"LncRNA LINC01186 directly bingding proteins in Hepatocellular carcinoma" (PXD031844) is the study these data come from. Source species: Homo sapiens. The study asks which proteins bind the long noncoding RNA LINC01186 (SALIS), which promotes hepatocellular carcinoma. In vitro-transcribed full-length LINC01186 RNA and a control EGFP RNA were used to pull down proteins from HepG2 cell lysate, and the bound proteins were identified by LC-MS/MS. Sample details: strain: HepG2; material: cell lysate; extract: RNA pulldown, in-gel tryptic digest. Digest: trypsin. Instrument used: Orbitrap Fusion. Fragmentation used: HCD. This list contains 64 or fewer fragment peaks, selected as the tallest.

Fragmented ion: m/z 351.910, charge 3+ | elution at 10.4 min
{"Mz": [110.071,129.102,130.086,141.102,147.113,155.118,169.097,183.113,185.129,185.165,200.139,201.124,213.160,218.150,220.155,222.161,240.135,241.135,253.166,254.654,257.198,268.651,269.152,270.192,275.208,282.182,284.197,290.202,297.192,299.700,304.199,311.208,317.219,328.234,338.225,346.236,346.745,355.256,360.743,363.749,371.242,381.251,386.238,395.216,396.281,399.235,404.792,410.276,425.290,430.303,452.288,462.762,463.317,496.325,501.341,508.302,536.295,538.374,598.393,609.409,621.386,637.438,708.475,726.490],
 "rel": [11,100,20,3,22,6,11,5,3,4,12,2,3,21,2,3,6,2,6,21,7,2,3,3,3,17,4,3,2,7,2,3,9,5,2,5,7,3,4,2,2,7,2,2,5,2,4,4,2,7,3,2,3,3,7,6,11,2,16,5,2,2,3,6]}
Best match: KAKKPALVAK
ID confidence: 99%
Modifications: none; Elemental formula: C49H92N14O11; Bonds covered: 9 of 9; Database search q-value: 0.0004; Order taken from the database: none
Identified fragments:
* 129.102 = y1-H2O
* 130.086 = y1-NH3
* 147.113 = y1
* 183.113 = b2-NH3
* 200.139 = b2
* 201.124 = y2-NH3
* 218.150 = y2
* 220.155 = b4-NH3 2+
* 282.182 = internal-PAL
* 284.197 = internal-ALV
* 297.192 = internal-KPA
* 299.700 = y6 2+
* 304.199 = b6-NH3 2+
* 311.208 = b3-NH3
* 317.219 = y3
* 328.234 = b3
* 346.236 = p-NH3 3+
* 360.743 = b7-NH3 2+
* 363.749 = y7 2+
* 381.251 = internal-PALV
* 410.276 = b8-NH3 2+
* 425.290 = internal-AKKP
* 430.303 = y4
* 452.288 = internal-PALVA
* 463.317 = y9 2+
* 501.341 = y5
* 598.393 = y6
* 726.490 = y7